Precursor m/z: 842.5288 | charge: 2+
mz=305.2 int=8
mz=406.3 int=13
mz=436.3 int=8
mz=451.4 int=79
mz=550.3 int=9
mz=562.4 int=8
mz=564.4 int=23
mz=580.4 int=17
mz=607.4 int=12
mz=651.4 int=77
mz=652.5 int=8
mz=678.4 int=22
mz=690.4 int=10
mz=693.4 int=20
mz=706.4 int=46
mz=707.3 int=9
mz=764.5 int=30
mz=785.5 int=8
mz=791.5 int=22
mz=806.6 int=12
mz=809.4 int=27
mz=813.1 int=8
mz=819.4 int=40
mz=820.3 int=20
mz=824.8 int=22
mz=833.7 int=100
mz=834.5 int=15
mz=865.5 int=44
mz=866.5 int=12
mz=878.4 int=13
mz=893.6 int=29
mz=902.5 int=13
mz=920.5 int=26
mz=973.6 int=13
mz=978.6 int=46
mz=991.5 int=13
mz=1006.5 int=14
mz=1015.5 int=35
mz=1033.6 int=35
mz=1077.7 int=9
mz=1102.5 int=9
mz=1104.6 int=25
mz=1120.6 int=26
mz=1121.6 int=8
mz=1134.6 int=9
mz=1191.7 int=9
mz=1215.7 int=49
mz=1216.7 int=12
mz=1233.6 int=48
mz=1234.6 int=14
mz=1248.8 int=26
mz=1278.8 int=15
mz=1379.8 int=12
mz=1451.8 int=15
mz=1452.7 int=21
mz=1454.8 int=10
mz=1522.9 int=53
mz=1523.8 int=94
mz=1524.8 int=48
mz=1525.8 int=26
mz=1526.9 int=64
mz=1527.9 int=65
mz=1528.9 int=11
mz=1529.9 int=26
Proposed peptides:
1) [+304.2071]-TSNVLTLSLK[+304.2071]: 0.99
Mods: a TMTpro tag on the N-terminus and a TMTpro tag on K10
Formula: C63[13C]14H136N14[15N]4O22
Monoisotopic mass: 1683.0428 Da
Mass error: +0.2 ppm
Bonds covered: 9 of 9
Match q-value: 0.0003
Protein: Ubiquitin carboxyl-terminal hydrolase 36 (USP36, Q9P275)
Residues: 320-329
Taxon: Homo sapiens
Observed mass: 1683.043 Da
Residues the ladder does not order: none
Labelled peaks: b1 406.3, y1 451.4, y2 564.4, b3 607.4, y3 651.4, y3 13C 652.5, a4 678.4, b4 706.4, b4 13C 707.3, y4 764.5, a5 791.5, b5 819.4, b5 13C 820.3, precursor-H2O++ 833.7, y5 865.5, y5 13C 866.5, b6-H2O 902.5, b6 920.5, y6 978.6, b7-H2O 1015.5, b7 1033.6, y7 1077.7, b8 1120.6, b8 13C 1121.6, y8 1191.7, b9-H2O 1215.7, b9 1233.6, b9 13C 1234.6, y9 1278.8

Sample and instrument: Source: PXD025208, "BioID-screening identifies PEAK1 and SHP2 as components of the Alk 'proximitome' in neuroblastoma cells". The sample was sourced from Homo sapiens. Conditions of this sample: strain: neuroblastoma cell line expressing inducible ALK-BirA*; material: cells; extract: streptavidin pull-down of biotinylated proteins. Enzymatic digestion was performed using trypsin. The mass spectrometer used was Orbitrap Fusion Lumos, with CID as the fragmentation method. Low-resolution MS/MS; allow 0.5 m/z on fragment masses.